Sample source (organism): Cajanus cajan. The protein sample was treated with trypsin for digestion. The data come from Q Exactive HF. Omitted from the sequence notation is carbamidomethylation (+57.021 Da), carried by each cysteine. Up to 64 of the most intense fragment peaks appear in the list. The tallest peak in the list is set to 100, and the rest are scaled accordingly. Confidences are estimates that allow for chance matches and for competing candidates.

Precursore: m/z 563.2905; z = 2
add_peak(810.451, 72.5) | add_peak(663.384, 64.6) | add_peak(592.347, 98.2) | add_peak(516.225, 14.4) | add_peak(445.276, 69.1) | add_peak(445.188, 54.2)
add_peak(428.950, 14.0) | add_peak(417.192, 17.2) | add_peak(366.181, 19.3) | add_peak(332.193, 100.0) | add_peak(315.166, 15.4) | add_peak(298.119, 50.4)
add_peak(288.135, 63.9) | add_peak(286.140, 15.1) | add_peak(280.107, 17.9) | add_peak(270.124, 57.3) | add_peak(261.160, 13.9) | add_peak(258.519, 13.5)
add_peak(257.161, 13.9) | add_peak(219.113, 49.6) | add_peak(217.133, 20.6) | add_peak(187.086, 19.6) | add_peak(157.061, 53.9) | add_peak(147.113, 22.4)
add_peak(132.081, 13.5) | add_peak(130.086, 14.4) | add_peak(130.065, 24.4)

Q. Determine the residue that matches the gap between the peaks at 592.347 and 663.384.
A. The two peaks differ by 71.037; this matches alanine (A), residue mass 71.037.

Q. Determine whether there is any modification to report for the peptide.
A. No, none.

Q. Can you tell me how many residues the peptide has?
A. Peptide length = 9 residues.

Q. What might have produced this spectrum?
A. EWFAFLGQK
Assignment confidence: very high

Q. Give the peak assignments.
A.
- 147.113: y1+
- 332.193: y3+
- 445.276: y4+
- 592.347: y5+
- 663.384: y6+
- 810.451: y7+
- 130.086: y1-NH3+
- 257.161: y2-H2O+
- 315.166: y3-NH3+
- 298.119: b2-H2O+
- 445.188: b3-H2O+
- 516.225: b4-H2O+
- 288.135: a2+
- 219.113: int FA
- 261.160: int FL
- 366.181: int FAF

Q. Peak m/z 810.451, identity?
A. Peak at m/z 810.451, assigned y7+: the last 7 residues (FAFLGQK), charge 1+.

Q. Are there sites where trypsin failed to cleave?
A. No missed sites.

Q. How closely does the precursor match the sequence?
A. The expected m/z is 563.2900, making the error +0.9 ppm.